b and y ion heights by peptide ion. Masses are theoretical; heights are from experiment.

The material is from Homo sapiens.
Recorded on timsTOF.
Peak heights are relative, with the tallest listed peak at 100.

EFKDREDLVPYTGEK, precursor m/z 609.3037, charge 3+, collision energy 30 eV
1) (347.674,24) = y6^2
2) (397.208,8) = y7^2
3) (434.225,7) = y4
4) (511.264,13) = y9^2
5) (517.251,35) = b8^2
6) (520.240,13) = b4
7) (566.785,14) = b9^2
8) (597.288,25) = y5
9) (653.836,29) = y11^2
10) (676.341,20) = b5
11) (694.341,100) = y6
12) (711.349,17) = y12^2
13) (775.396,39) = y13^2
14) (793.409,12) = y7
15) (906.493,21) = y8
16) (920.411,25) = b7
17) (1021.520,17) = y9
18) (1033.495,21) = b8
19) (1132.563,31) = b9
20) (1150.563,18) = y10

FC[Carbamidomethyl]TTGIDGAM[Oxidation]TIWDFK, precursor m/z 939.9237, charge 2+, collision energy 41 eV
1) (595.287,44) = y4
2) (680.307,92) = b6
3) (956.455,65) = y7
4) (1084.513,92) = y9
5) (1199.540,38) = y10
6) (1312.624,100) = y11
7) (1369.646,91) = y12

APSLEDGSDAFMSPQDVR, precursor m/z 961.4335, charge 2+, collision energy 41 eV
1) (274.187,52) = y2
2) (389.214,86) = y3
3) (498.256,45) = b5
4) (613.283,100) = b6
5) (614.326,58) = y5
6) (701.358,92) = y6
7) (832.398,34) = y7
8) (943.400,38) = b10
9) (979.467,64) = y8
10) (1050.504,22) = y9
11) (1165.531,56) = y10
12) (1221.509,40) = b12
13) (1252.563,25) = y11
14) (1308.541,42) = b13
15) (1309.584,50) = y12

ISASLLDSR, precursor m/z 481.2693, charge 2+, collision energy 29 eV
1) (262.151,26) = y2
2) (272.160,44) = b3
3) (359.193,34) = b4
4) (377.178,43) = y3
5) (472.277,23) = b5
6) (490.262,75) = y4
7) (603.346,57) = y5
8) (690.378,80) = y6
9) (761.415,88) = y7
10) (848.447,100) = y8

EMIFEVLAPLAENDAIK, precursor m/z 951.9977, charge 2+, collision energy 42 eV
1) (260.197,6) = y2
2) (261.090,10) = b2
3) (331.234,3) = y3
4) (374.174,11) = b3
5) (446.261,2) = y4
6) (521.243,18) = b4
7) (560.304,4) = y5
8) (650.285,13) = b5
9) (689.346,6) = y6
10) (749.354,45) = b6
11) (760.384,6) = y7
12) (862.438,27) = b7
13) (873.468,1) = y8
14) (933.475,26) = b8
15) (970.520,100) = y9
16) (1030.528,4) = b9
17) (1041.557,43) = y10
18) (1143.612,2) = b10
19) (1154.642,26) = y11
20) (1214.649,2) = b11
21) (1253.710,6) = y12
22) (1343.692,4) = b12
23) (1382.753,4) = y13
24) (1529.821,6) = y14

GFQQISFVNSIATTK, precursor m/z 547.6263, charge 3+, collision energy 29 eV
1) (248.160,52) = y2
2) (349.208,68) = y3
3) (420.245,43) = y4
4) (461.214,60) = b4
5) (533.329,41) = y5
6) (574.298,56) = b5
7) (620.361,81) = y6
8) (661.330,53) = b6
9) (734.404,100) = y7
10) (808.399,63) = b7
11) (833.473,39) = y8
12) (980.541,30) = y9
13) (1067.573,25) = y10

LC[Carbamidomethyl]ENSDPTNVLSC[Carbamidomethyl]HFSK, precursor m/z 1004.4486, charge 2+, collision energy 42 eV
1) (403.165,50) = b3
2) (604.240,77) = b5
3) (719.266,100) = b6
4) (917.367,29) = b8
5) (1130.478,45) = b10
6) (1289.631,41) = y11

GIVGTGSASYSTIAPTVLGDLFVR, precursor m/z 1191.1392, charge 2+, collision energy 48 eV
1) (421.256,42) = y3
2) (643.341,54) = b8
3) (706.388,91) = y6
4) (730.373,77) = b9
5) (819.472,100) = y7
6) (893.436,94) = b10
7) (918.541,69) = y8
8) (980.468,76) = b11
9) (1081.516,67) = b12
10) (1116.641,77) = y10
11) (1187.678,53) = y11
12) (1194.600,59) = b13
13) (1265.637,36) = b14
14) (1401.810,68) = y13